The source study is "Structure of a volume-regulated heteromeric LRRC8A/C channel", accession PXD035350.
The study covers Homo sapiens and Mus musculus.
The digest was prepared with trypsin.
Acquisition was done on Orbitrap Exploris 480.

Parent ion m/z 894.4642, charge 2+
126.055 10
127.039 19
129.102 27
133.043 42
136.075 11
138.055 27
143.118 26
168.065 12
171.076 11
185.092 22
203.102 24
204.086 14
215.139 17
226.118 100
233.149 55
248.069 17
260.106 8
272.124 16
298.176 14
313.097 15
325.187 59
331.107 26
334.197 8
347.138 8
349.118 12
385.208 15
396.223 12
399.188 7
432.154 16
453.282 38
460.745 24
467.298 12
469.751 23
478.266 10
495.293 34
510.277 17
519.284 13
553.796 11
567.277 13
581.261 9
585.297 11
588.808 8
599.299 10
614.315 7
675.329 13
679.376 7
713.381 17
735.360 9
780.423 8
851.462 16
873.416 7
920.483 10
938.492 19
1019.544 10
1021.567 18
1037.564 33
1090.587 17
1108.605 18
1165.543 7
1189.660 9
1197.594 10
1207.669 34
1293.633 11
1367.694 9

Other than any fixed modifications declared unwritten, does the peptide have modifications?
Yes. The peptide carries the following: carbamidomethylation on C13.

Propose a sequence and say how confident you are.
GLPQVKPETASVC(+57.02)STTL (confidence 99%)

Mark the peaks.
133.043 Imm-C(cam) | 143.118 a(2) | 215.139 y(2)-H2O | 233.149 y(2) | 325.187 internal-PQV | 331.107 internal-C(+57.02)ST-H2O | 334.197 y(3) | 347.138 internal-SVC(+57.02) | 349.118 internal-C(+57.02)ST | 396.223 b(4) | 399.188 internal-PETA | 453.282 internal-PQVK | 467.298 a(5) | 478.266 b(5)-NH3 | 495.293 b(5) | 581.261 y(5) | 679.376 internal-PQVKPE | 1021.567 b(10) | 1090.587 b(11)-H2O | 1108.605 b(11) | 1165.543 y(11) | 1189.660 b(12)-H2O | 1207.669 b(12) | 1293.633 y(12) | 1367.694 b(13)

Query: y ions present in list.
y2, y3, y5, y11 and y12.